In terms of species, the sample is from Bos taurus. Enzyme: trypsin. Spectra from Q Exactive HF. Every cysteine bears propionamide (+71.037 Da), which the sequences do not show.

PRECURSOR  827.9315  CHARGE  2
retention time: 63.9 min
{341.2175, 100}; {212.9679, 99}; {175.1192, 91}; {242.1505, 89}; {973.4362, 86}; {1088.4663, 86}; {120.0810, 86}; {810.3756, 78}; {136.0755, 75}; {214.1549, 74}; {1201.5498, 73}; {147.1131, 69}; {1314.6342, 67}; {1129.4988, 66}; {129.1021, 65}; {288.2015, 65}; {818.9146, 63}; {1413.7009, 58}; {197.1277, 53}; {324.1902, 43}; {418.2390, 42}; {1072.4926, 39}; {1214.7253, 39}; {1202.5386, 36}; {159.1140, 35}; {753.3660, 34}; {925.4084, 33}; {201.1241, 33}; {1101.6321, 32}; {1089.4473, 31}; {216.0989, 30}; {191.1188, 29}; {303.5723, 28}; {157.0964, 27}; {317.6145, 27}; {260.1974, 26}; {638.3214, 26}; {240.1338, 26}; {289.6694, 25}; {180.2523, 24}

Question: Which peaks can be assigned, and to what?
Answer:
ion	m/z
y1 +R	175.1192
y5	638.3214
y7 +GD	810.3756
y8 +Y	973.4362
y9 +D	1088.4663
y10 +L	1201.5498
y11 +L	1314.6342
y12 +V	1413.7009
b2 +QL	242.1505
b3 +V	341.2175
b3-NH3	324.1902
a2	214.1549
prec-H2O 2+	818.9146
Imm-Y	136.0755

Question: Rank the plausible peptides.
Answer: QLVLLDYGDQYTAR (90%)

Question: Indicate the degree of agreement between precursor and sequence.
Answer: We calculate m/z 827.9254, so the error is +7.4 ppm.